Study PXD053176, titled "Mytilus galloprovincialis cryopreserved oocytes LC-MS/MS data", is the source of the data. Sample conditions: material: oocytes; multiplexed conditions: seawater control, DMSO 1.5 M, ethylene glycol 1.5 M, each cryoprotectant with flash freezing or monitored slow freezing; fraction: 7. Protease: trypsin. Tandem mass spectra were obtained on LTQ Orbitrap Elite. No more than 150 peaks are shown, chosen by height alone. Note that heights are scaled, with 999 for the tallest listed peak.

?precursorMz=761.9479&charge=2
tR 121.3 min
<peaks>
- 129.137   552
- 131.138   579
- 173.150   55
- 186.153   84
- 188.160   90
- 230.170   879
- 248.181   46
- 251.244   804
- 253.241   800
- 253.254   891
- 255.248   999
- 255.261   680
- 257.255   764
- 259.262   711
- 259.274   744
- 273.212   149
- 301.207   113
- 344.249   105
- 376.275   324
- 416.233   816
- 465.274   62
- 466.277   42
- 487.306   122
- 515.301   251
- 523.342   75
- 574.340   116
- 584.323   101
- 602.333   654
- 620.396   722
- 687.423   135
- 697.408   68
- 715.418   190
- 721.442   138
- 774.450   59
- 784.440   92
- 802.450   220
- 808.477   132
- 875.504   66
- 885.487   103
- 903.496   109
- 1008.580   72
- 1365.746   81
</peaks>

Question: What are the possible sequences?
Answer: [TMT6plex]-ADVSISTPFK[TMT6plex] (99%)

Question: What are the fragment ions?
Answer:
mz,ion
230.170,intact tag
416.233,b2
620.396,y3
602.333,b4
131.138,tag reporter
129.137,tag reporter
376.275,y1
515.301,b3
802.450,b6
715.418,b5
273.212,a1
721.442,y4
687.423,a5
808.477,y5
487.306,a3
574.340,a4
301.207,b1
903.496,b7
885.487,b7-H2O
584.323,b4-H2O
784.440,b6-H2O
523.342,y2
697.408,b5-H2O
875.504,a7
774.450,a6

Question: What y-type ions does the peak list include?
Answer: y1, y2, y3, y4 and y5.

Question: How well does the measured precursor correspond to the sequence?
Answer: By calculation the m/z is 761.9477, which means an error of +0.3 ppm.

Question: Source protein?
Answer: Vitellinogen open beta-sheet domain-containing protein (MGAL_10B011716, A0A8B6HL13), residues 1537 to 1546; number of other genes with the same peptide: 1.